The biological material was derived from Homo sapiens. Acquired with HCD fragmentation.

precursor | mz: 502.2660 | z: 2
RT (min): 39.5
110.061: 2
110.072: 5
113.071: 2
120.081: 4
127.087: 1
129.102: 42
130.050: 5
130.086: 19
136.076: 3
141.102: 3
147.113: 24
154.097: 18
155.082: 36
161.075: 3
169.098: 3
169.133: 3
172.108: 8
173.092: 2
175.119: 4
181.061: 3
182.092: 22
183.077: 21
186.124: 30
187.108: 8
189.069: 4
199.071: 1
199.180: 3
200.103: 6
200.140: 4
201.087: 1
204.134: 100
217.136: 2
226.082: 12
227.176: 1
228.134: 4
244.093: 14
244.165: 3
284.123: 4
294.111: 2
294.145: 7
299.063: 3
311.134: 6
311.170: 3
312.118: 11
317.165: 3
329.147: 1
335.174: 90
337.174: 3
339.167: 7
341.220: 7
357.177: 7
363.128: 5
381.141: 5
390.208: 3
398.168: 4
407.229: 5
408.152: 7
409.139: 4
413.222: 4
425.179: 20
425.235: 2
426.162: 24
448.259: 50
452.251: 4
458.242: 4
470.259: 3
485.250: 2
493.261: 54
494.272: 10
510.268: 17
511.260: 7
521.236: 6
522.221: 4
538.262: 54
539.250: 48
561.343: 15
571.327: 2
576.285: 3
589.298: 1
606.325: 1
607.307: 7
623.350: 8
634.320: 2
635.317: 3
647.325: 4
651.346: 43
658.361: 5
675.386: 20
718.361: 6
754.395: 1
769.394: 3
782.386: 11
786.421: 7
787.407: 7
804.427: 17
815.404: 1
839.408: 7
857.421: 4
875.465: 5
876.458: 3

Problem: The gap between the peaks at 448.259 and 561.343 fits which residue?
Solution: The difference is 113.084, which corresponds to leucine or isoleucine (L/I), residue mass 113.084.

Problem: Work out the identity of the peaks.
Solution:
- 204.134: y2
- 335.174: y3
- 538.262: b5-H2O
- 493.261: prec-H2O++
- 448.259: y4
- 539.250: b5-NH3
- 651.346: b6-H2O
- 129.102: y1-H2O
- 186.124: y2-H2O
- 147.113: y1
- 426.162: b4-NH3
- 182.092: b2-H2O
- 183.077: b2-NH3
- 425.179: b4-H2O
- 675.386: y6
- 130.086: y1-NH3
- 804.427: y7
- 561.343: y5
- 244.093: int. EN
- 226.082: int. EN-H2O
- 312.118: b3-NH3
- 782.386: b7-H2O
- 172.108: a2
- 187.108: y2-NH3
- 339.167: int. ENL-H2O
- 839.408: b8-H2O
- 357.177: int. ENL
- 341.220: int. NLL
- 786.421: y7-H2O
- 787.407: y7-NH3
- 311.134: b3-H2O
- 200.103: b2
- 658.361: y6-NH3
- 875.465: y8
- 857.421: b8
- 189.069: int. MG
- 228.134: int. NL
- 200.140: int. NL-CO
- 317.165: y3-H2O
- 470.259: int. ENLL
- 199.180: int. LL-CO
- 161.075: int. MG-CO
- 173.092: int. AE-CO
- 227.176: int. LL
- 201.087: int. AE
- 329.147: b3

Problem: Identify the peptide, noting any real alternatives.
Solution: QAENLLMGK (very strong, 99%)

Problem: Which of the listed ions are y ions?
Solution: y1, y2, y3, y4, y5, y6, y7 and y8.

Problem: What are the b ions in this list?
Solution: b2, b3 and b8.

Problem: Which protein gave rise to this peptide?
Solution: GRB2-related adapter protein 2 (GRAP2, O75791), residues 67 to 75.